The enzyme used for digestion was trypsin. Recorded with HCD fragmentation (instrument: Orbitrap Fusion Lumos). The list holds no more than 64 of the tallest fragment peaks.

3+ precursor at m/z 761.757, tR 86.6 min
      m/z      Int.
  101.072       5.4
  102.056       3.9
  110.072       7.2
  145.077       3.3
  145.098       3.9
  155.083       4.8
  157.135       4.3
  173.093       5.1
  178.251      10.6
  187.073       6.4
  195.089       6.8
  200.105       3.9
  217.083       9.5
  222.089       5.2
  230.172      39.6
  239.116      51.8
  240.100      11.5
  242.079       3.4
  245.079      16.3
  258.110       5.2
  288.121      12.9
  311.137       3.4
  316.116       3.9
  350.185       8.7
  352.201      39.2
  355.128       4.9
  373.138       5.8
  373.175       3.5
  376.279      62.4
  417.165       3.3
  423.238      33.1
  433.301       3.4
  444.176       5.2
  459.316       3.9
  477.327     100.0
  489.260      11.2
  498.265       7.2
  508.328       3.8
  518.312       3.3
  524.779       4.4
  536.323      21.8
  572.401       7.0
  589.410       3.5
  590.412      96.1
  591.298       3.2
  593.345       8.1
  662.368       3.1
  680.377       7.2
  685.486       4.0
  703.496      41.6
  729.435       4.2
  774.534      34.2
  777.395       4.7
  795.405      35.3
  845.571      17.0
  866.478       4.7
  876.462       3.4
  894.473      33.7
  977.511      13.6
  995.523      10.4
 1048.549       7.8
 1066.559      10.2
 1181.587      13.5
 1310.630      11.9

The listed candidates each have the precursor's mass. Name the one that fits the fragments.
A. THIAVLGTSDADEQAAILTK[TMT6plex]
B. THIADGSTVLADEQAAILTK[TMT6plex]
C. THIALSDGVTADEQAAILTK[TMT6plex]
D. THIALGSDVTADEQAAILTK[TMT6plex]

D, that is, THIALGSDVTADEQAAILTK[TMT6plex].

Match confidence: 99%
Ion assignments: imm Q at 101.072 | imm E at 102.056 | imm H at 110.072 | TA-CO internal at 145.098 | TA-H2O internal at 155.083 | TA internal at 173.093 | AD internal at 187.073 | QA internal at 200.105 | DE-CO internal at 217.083 | whole tag at 230.172 | b2 at 239.116 | EQ-H2O internal at 240.100 | DE internal at 245.079 | EQ internal at 258.110 | TAD internal at 288.121 | ADE internal at 316.116 | b3 at 352.201 | DEQ-H2O internal at 355.128 | DEQ internal at 373.138 | LGSD internal at 373.175 | y1 at 376.279 | TADE internal at 417.165 | b4 at 423.238 | ADEQ internal at 444.176 | y2-H2O at 459.316 | y2 at 477.327 | b10-H2O++ at 489.260 | b10++ at 498.265 | a5 at 508.328 | b5-H2O at 518.312 | b11-H2O++ at 524.779 | b5 at 536.323 | y3-H2O at 572.401 | y3 at 590.412 | b12++ at 591.298 | b6 at 593.345 | b7-H2O at 662.368 | b7 at 680.377 | y4-H2O at 685.486 | y4 at 703.496 | y5 at 774.534 | b8-H2O at 777.395 | b8 at 795.405 | y6 at 845.571 | a9 at 866.478 | b9-H2O at 876.462 | b9 at 894.473 | b10-H2O at 977.511 | b10 at 995.523 | b11-H2O at 1048.549 | b11 at 1066.559 | b12 at 1181.587 | b13 at 1310.630